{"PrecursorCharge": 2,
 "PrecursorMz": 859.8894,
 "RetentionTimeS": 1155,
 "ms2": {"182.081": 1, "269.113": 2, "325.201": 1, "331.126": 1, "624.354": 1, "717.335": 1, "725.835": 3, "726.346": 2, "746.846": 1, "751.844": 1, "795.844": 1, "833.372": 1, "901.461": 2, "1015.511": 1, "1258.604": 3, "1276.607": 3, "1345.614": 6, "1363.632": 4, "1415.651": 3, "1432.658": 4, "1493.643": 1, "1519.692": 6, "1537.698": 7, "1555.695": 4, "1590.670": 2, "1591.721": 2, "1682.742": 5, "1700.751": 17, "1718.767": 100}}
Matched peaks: 182.081 = y1, 269.113 = y2, 624.354 = b5, 717.335 = b15-NH3 2+, 725.835 = b15 2+, 795.844 = y16 2+, 901.461 = b8, 1015.511 = b10, 1258.604 = b13-H2O, 1276.607 = b13, 1345.614 = b14-H2O, 1363.632 = b14, 1432.658 = b15-H2O, 1493.643 = y15, 1519.692 = b16-H2O, 1537.698 = b16, 1590.670 = y16, 1718.767 = parent
Suggested sequence: KPRNQGGYGGSSSSSSY
Match probability: 99%
PTMs: none
Chemical formula: C70H107N23O28
Calculated mass: 1717.7656 Da
Mass error: -0.8 ppm
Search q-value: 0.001

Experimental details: The material is from Homo sapiens. Conditions of this sample: strain: C1R.B*07:02; material: B-lymphoblastoid cells; genotype: transfected with HLA-B*07:02; treatment: uninfected; extract: HLA class I peptides immunopurified with W6/32 antibody; fraction: pool 5. The samples were not digested with a protease. The experiment used Q Exactive as its mass spectrometer.